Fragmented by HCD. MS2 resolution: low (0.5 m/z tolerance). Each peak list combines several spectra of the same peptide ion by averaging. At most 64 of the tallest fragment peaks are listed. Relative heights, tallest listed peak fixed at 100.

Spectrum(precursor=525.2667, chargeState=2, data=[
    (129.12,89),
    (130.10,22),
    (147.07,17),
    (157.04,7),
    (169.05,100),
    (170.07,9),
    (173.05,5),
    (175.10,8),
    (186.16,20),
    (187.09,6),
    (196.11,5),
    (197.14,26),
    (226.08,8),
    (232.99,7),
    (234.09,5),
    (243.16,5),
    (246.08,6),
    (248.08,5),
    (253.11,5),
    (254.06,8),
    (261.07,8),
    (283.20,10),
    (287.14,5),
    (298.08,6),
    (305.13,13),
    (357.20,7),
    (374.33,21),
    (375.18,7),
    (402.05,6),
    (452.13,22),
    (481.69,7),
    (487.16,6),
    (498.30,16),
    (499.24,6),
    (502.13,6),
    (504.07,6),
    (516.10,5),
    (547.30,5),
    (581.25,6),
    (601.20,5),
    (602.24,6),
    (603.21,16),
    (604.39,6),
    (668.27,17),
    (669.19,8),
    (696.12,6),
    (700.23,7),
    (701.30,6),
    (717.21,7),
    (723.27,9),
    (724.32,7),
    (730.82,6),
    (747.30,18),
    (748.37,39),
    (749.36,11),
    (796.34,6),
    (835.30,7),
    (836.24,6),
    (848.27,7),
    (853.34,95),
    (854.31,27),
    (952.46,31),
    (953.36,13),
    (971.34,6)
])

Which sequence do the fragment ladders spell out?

With m/z 525.2667 and charge 2+, the precursor has a neutral mass of 1048.519 Da.

y ions, from the C-terminus, starting at water plus a proton (19.018):
y1 147.07: +128.05 = K/Q
y2 248.08: +101.01 = T
y3 305.13: +57.05 = G
y 668.27: +363.14 = a gap, not read here
y 796.34: +128.07 = K/Q
y 853.34: +57.00 = G
y 952.46: +99.12 = V
Taking the last y ion from MH+ leaves 97.07 = P

b-ion ladder, read starting at the N-terminus, from a single proton (1.007):
b2 197.14: +196.13 = perhaps P + V (order unknown)
b3 254.06: +56.92 = G

From these steps alone: PVG(K/Q){363.14}GT(K/Q).

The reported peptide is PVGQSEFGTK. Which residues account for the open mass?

The gap of 363.14 is SEF, calculated 363.143.
The peptide's calculated mass is 1048.519 Da.

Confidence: 99%
Fragment assignments: 169.05 a2 | 853.34 y8 | 129.12 y1-H2O | 952.46 y9 | 854.31 y8 iso1 | 197.14 b2 | 452.13 y4 or b5-NH3 | 147.07 y1 | 668.27 y6 | 305.13 y3 | 953.36 y9 iso1 | 226.08 a3 | 669.19 y6 iso1 | 254.06 b3 | 835.30 y8-H2O | 796.34 y7 | 248.08 y2 | 287.14 y3-H2O